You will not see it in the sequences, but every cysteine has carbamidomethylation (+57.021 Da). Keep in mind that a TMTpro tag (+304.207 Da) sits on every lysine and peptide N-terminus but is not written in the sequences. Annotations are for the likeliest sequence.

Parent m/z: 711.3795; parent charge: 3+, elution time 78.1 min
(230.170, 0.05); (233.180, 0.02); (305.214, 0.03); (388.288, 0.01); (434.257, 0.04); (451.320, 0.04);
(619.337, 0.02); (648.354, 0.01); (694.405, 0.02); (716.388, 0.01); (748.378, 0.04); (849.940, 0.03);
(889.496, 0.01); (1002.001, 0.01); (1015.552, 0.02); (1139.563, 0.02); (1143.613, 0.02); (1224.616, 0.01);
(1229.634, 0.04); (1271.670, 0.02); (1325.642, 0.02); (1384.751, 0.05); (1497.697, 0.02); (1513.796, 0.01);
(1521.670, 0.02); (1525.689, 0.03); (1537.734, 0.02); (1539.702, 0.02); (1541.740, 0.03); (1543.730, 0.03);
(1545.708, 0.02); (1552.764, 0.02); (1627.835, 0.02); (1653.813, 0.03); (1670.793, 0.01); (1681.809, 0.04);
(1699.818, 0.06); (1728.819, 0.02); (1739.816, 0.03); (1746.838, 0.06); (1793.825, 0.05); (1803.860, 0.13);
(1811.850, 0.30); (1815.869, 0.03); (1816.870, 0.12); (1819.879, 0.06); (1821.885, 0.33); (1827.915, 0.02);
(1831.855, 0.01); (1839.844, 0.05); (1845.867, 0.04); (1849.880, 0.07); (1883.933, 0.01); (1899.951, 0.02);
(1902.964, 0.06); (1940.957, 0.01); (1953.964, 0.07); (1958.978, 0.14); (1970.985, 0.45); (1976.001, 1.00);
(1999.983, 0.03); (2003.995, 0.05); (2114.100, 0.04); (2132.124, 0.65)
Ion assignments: none made
Possible identities: no confident match
Measured neutral mass: 2131.117 Da

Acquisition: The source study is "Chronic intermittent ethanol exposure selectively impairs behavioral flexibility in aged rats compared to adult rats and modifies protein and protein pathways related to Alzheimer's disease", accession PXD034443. Source organism: Rattus norvegicus. Sample conditions: material: hippocampus; time: young adult (8 weeks old at start); tmt mix: ethanol gavage and water gavage rats; fraction: 21. The proteins had been digested by trypsin. Spectra were acquired on Q Exactive HF.